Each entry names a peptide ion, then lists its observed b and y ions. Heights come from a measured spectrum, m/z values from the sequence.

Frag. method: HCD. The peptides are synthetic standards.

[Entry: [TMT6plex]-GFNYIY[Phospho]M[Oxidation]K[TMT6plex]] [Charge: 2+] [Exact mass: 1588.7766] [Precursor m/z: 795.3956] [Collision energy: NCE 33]
m/z & интенсивность & отнесение \\
287.192 & 670 & b1 \\
376.276 & 760 & y1 \\
434.260 & 690 & b2 \\
523.311 & 130 & y2 \\
548.303 & 1000 & b3 \\
711.366 & 880 & b4 \\
766.341 & 250 & y3 \\
824.450 & 620 & b5 \\
879.425 & 130 & y4 \\
1042.488 & 90 & y5 \\
1067.480 & 210 & b6 \\
1156.531 & 70 & y6 \\
1214.516 & 30 & b7 \\
//

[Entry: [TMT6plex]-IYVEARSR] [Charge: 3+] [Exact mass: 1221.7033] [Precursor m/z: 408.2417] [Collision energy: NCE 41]
m/z & интенсивность & отнесение \\
175.119 & 350 & y1 \\
209.630 & 30 & y3++ \\
245.148 & 840 & y4++ \\
262.151 & 320 & y2 \\
309.670 & 20 & y5++ \\
343.254 & 1000 & b1 \\
359.204 & 140 & y6++ \\
418.252 & 20 & y3 \\
440.735 & 210 & y7++ \\
489.289 & 70 & y4 \\
506.318 & 830 & b2 \\
605.386 & 170 & b3 \\
618.332 & 70 & y5 \\
717.400 & 70 & y6 \\
734.429 & 70 & b4 \\
880.464 & 70 & y7 \\
//

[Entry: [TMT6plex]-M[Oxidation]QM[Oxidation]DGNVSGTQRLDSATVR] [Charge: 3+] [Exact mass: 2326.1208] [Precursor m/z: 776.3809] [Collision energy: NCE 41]
m/z & интенсивность & отнесение \\
175.119 & 1000 & y1 \\
274.187 & 120 & y2 \\
375.235 & 40 & y3 \\
377.206 & 70 & b1 \\
446.272 & 100 & y4 \\
505.264 & 60 & b2 \\
523.291 & 80 & y9++ \\
533.304 & 940 & y5 \\
602.326 & 150 & y11++ \\
645.842 & 50 & y12++ \\
648.331 & 230 & y6 \\
652.300 & 20 & b3 \\
695.376 & 60 & y13++ \\
761.415 & 220 & y7 \\
780.908 & 310 & y15++ \\
838.422 & 60 & y16++ \\
//

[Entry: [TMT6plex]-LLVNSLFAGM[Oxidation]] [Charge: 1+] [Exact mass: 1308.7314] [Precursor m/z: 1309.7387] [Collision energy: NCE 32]
m/z & интенсивность & отнесение \\
166.053 & 10 & y1 \\
223.075 & 40 & y2 \\
294.112 & 20 & y3 \\
343.254 & 330 & b1 \\
441.180 & 30 & y4 \\
456.338 & 600 & b2 \\
555.407 & 620 & b3 \\
669.450 & 500 & b4 \\
755.339 & 10 & y7 \\
756.482 & 820 & b5 \\
869.566 & 890 & b6 \\
1016.634 & 1000 & b7 \\
1087.671 & 640 & b8 \\
1144.693 & 240 & b9 \\
//

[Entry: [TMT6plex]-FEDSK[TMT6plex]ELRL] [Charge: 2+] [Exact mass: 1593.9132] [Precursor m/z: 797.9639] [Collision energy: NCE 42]
m/z & интенсивность & отнесение \\
288.203 & 680 & y2 \\
377.239 & 370 & b1 \\
401.287 & 740 & y3 \\
487.813 & 260 & y6++ \\
506.281 & 280 & b2 \\
530.330 & 110 & y4 \\
597.824 & 200 & b6++ \\
621.308 & 1000 & b3 \\
654.366 & 130 & b7++ \\
708.340 & 100 & b4 \\
732.417 & 210 & b8++ \\
887.588 & 50 & y5 \\
974.620 & 710 & y6 \\
1065.598 & 50 & b5 \\
1089.646 & 140 & y7 \\
1194.641 & 140 & b6 \\
1218.689 & 110 & y8 \\
//

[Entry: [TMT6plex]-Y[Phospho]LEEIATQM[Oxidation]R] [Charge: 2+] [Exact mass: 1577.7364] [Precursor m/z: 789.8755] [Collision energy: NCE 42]
m/z & интенсивность & отнесение \\
175.119 & 660 & y1 \\
322.154 & 10 & y2 \\
473.200 & 610 & b1 \\
586.284 & 270 & b2 \\
622.298 & 20 & y5 \\
715.327 & 610 & b3 \\
844.369 & 1000 & b4 \\
957.453 & 360 & b5 \\
1028.490 & 240 & b6 \\
1129.538 & 30 & b7 \\
1257.597 & 20 & b8 \\
//